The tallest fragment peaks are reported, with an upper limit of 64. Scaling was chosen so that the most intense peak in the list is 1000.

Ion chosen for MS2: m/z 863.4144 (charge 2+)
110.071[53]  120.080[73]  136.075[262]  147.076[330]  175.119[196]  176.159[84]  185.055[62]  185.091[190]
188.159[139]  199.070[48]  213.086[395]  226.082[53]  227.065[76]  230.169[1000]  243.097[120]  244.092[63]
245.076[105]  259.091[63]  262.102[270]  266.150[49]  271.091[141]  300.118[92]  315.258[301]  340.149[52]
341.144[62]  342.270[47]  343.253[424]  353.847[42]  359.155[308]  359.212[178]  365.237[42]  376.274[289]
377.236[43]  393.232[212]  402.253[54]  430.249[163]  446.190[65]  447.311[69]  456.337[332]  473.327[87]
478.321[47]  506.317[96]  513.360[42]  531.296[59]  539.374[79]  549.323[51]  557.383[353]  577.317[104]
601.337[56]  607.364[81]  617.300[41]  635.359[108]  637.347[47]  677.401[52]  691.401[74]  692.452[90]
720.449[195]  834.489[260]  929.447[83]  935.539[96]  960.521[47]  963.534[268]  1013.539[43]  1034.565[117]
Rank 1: [+229.1629]-IITYNEAMDSPDQ
Probability correct: 99%
PTMs: a TMT 6/10/11-plex tag on the N-terminus; Monoisotopic mass: 1724.8130 Da; Matched intensity: 62%; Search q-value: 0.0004; Protein match: FMR1-interacting protein NUFIP2 (NUFIP2, Q7Z417); Location: 683-695; Order not shown by the fragments: M8-D9
Labelled peaks: 147.076 y1; 262.102 y2; 359.155 y3; 446.190 y4; 343.253 b1; 456.337 b2; 557.383 b3; 720.449 b4; 834.489 b5; 963.534 b6; 1034.565 b7; 244.092 y2-H2O; 245.076 y2-NH3; 341.144 y3-H2O; 539.374 b3-H2O; 315.258 a1; 692.452 a4; 935.539 a6; 185.091 int. SP; 213.086 int. PD; 300.118 int. DSP; 136.075 imm(Y); 230.169 intact tag

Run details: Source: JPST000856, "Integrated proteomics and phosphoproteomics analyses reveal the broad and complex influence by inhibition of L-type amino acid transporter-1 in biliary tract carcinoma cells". The sample analysed here came from Homo sapiens. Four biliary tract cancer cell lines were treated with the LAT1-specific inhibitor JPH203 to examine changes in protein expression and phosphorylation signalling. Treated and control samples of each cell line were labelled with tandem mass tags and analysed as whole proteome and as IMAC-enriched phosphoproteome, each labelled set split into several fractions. Conditions of this sample: strain: KKU-213; material: biliary tract cancer cells; extract: whole proteome. Proteins were proteolysed with trypsin. Measured on Q Exactive.